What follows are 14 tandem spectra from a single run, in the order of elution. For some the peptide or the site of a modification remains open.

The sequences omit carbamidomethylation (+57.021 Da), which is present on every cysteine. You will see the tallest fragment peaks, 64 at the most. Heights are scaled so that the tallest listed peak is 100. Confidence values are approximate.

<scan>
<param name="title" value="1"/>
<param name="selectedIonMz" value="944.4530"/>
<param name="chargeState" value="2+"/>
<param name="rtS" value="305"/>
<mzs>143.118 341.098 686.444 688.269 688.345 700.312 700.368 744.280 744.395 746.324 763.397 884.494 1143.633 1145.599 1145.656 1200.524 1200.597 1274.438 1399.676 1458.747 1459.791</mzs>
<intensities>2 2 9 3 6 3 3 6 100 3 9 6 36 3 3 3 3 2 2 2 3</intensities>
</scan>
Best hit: no reliable match

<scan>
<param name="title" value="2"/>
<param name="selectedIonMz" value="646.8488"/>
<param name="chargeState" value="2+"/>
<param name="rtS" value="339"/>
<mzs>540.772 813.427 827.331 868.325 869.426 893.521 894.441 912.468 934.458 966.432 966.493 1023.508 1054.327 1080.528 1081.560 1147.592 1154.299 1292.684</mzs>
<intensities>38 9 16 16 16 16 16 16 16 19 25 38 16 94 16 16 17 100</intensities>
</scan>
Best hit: IVGGPGAATTSPHK
Confidence: 85%
Mass error: -4.2 ppm
Bond coverage: 5 of 13
Ions assigned:
| m/z | ion |
|---|---|
| 869.426 | y9 |
| 966.493 | y10 |
| 1023.508 | y11 |
| 1080.528 | y12 |
| 540.772 | y12 2+ |
| 912.468 | b11 |
| 1292.684 | prec |

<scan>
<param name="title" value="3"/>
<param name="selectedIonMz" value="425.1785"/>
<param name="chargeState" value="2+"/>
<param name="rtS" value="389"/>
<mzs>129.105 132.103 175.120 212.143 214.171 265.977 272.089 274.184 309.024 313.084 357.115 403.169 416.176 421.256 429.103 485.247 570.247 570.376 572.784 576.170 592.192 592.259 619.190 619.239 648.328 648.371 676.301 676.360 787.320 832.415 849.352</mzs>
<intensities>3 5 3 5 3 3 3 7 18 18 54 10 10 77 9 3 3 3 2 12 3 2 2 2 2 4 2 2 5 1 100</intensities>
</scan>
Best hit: no peptide assigned

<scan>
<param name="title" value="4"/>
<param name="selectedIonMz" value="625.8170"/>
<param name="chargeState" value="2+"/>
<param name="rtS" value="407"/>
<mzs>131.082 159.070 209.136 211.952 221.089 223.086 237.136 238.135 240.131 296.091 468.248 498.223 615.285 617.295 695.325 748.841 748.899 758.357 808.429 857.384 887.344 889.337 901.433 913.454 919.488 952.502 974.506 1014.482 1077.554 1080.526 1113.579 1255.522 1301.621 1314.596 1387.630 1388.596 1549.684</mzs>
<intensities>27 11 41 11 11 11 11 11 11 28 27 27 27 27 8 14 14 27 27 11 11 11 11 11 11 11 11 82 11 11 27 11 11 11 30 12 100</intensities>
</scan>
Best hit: HVTFEGKYNR
Confidence: 40%
Ions assigned:
| m/z | ion |
|---|---|
| 913.454 | y7 |
| 1014.482 | y8 |
| 1113.579 | y9 |
| 237.136 | b2 |
| 209.136 | a2 |
| 617.295 | prec-NH3 2+ |

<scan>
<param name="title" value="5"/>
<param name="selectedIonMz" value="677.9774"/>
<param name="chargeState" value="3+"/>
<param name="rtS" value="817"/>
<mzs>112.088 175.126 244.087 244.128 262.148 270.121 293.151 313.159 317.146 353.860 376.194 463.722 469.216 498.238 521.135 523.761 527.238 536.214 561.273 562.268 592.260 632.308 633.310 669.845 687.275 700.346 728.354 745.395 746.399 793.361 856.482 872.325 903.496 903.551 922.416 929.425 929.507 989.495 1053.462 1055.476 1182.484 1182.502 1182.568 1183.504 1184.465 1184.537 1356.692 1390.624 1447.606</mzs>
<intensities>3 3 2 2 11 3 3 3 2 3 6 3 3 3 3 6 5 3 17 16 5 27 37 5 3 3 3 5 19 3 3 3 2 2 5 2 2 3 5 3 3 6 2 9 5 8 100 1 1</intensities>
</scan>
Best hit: no peptide assigned

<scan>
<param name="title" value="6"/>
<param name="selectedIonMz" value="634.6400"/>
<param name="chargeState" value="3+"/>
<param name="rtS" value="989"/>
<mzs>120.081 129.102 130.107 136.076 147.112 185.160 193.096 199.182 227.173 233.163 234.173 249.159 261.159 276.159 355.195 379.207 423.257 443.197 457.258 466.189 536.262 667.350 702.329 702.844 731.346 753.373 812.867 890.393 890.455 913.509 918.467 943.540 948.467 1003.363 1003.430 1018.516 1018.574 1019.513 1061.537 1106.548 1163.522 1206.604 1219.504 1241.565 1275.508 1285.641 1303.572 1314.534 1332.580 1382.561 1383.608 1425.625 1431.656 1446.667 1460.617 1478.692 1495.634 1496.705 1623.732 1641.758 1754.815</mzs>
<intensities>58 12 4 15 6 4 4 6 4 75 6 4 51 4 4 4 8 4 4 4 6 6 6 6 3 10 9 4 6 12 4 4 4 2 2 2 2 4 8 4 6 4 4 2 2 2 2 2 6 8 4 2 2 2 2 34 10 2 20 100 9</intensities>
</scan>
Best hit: FLYGTNTSQHSQDYLK
Confidence: 70%
Ions assigned:
| m/z | ion |
|---|---|
| 147.112 | y1 |
| 423.257 | y3 |
| 753.373 | y6 |
| 1478.692 | y13 |
| 1641.758 | y14 |
| 1754.815 | y15 |
| 261.159 | b2 |
| 129.102 | y1-H2O |
| 1303.572 | y11-NH3 |
| 702.329 | y12-H2O 2+ |
| 731.346 | y13-NH3 2+ |
| 1623.732 | y14-H2O |
| 812.867 | b14-H2O 2+ |
| 233.163 | a2 |
| 120.081 | immonium F |
| 136.076 | immonium Y |

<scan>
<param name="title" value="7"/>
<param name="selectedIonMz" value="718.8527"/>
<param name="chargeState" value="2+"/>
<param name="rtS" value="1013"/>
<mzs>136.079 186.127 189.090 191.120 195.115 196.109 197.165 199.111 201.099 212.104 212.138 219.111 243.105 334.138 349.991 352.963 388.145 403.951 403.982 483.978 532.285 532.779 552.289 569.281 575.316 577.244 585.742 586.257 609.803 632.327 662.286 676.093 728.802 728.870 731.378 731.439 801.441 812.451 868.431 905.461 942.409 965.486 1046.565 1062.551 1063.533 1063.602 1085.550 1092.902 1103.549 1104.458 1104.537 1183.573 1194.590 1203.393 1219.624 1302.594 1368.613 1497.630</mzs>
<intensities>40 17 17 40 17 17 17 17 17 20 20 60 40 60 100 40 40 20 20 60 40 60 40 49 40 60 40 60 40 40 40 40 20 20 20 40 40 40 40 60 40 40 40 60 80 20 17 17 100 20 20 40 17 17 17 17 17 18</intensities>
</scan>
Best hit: AFDPTSSVSSVSPR
Confidence: 60%
Ions assigned:
| m/z | ion |
|---|---|
| 632.327 | y6 |
| 905.461 | y9 |
| 1103.549 | y11 |
| 552.289 | y11 2+ |
| 609.803 | y12 2+ |
| 219.111 | b2 |
| 334.138 | b3 |
| 1085.550 | y11-H2O |
| 201.099 | b2-H2O |
| 191.120 | a2 |

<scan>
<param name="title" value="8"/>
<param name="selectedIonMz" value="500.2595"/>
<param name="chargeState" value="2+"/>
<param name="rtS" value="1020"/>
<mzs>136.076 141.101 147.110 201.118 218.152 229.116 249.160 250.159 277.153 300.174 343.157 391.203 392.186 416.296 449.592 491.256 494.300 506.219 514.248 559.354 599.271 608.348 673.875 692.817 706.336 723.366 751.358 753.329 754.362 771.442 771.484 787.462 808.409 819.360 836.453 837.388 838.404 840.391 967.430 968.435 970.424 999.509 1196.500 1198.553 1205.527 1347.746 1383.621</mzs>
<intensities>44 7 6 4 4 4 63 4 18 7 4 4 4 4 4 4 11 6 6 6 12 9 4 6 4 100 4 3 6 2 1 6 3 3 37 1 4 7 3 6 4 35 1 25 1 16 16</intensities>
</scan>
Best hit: YLDNYLAK
Confidence: 90%
Mass error: -2.8 ppm
Bond coverage: 6 of 7
Ions assigned:
| m/z | ion |
|---|---|
| 147.110 | y1 |
| 218.152 | y2 |
| 494.300 | y4 |
| 608.348 | y5 |
| 723.366 | y6 |
| 836.453 | y7 |
| 277.153 | b2 |
| 392.186 | b3 |
| 506.219 | b4 |
| 706.336 | y6-NH3 |
| 249.160 | a2 |
| 491.256 | prec-H2O 2+ |
| 999.509 | prec |
| 136.076 | immonium Y |

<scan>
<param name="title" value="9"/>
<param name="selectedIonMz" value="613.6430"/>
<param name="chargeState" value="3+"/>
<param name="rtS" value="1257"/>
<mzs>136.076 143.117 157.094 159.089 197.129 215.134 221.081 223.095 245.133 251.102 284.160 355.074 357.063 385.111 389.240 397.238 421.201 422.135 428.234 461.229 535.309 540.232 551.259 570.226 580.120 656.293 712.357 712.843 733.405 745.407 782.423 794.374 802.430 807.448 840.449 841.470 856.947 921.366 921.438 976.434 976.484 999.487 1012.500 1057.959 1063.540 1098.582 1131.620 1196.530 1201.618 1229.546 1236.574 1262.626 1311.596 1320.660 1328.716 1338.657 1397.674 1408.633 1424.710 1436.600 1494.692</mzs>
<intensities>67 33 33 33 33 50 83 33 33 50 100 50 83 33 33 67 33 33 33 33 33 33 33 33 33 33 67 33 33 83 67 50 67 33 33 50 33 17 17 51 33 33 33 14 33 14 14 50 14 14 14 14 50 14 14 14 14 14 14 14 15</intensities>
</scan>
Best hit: LSTLIDGYTYEGHIEK
Confidence: 75%
Ions assigned:
| m/z | ion |
|---|---|
| 389.240 | y3 |
| 712.357 | y6 |
| 976.484 | y8 |
| 1311.596 | y11 |
| 656.293 | y11 2+ |
| 712.843 | y12 2+ |
| 284.160 | b3-H2O |
| 397.238 | b4-H2O |
| 136.076 | immonium Y |

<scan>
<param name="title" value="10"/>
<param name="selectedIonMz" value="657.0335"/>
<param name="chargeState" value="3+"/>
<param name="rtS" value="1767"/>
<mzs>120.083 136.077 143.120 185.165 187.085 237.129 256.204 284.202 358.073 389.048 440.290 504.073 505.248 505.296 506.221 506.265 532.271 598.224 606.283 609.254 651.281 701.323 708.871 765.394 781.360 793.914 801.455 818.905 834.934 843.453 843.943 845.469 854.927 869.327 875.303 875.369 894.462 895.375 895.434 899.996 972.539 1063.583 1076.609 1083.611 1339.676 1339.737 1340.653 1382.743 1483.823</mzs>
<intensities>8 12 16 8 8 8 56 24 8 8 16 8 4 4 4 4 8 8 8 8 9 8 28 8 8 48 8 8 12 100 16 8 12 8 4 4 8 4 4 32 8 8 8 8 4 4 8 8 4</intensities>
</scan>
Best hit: no peptide assigned

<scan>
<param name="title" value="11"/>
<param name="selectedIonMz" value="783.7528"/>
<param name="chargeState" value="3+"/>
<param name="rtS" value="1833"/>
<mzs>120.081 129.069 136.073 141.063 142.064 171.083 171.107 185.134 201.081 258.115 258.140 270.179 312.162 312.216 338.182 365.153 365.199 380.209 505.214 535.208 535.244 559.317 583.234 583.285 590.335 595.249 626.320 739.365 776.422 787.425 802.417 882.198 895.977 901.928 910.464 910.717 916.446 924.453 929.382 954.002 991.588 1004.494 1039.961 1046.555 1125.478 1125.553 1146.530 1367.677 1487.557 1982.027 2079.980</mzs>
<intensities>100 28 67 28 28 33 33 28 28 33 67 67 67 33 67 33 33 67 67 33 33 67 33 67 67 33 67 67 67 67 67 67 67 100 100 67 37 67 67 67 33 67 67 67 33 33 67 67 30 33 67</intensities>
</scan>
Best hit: no confident match

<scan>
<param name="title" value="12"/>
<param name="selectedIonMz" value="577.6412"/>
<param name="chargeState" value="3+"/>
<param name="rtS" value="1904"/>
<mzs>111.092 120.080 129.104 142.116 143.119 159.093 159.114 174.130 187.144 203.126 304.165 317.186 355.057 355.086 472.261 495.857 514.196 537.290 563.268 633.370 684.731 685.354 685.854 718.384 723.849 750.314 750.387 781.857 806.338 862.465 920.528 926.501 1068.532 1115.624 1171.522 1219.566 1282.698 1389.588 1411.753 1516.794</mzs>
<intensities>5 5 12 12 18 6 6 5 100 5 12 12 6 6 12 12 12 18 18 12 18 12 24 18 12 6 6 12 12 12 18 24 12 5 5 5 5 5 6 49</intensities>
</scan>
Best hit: TIFSNLEFFKVTER
Confidence: 30%
Ions assigned:
| m/z | ion |
|---|---|
| 304.165 | y2 |
| 926.501 | y7 |
| 1282.698 | y10 |
| 685.354 | y11 2+ |
| 1516.794 | y12 |
| 750.387 | y12-NH3 2+ |
| 187.144 | a2 |
| 120.080 | immonium F |

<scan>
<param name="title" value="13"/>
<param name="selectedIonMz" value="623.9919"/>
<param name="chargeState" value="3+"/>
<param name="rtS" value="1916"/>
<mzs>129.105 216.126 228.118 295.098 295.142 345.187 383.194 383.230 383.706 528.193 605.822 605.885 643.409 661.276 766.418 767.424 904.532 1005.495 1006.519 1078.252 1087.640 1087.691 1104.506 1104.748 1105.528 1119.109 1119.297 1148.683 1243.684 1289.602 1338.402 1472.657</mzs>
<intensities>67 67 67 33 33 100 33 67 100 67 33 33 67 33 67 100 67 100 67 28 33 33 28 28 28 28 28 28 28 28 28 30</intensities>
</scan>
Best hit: unknown

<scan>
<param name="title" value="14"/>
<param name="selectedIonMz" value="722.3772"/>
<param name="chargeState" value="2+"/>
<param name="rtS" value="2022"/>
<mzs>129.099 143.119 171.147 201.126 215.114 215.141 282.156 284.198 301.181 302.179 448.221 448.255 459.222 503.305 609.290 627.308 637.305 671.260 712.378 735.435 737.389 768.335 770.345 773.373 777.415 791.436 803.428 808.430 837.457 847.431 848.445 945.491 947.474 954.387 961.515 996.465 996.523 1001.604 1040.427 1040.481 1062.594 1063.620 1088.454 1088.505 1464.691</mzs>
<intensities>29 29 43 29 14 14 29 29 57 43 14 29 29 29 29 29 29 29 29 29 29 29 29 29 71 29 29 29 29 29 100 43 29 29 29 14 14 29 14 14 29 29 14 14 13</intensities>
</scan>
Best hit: AFYTLASELFPGK
Confidence: 70%
Ions assigned:
| m/z | ion |
|---|---|
| 448.255 | y4 |
| 777.415 | y7 |
| 848.445 | y8 |
| 1062.594 | y10 |
| 996.523 | b9 |

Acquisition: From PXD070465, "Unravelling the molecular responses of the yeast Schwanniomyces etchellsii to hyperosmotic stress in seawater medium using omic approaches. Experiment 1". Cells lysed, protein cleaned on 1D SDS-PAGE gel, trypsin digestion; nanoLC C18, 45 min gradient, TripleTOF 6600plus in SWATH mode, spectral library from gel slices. Recorded for this sample: organism: Schwanniomyces etchellsii; strain: CECT 11406; material: yeast cells. The proteins were cleaved with trypsin. The instrument was TripleTOF 6600+.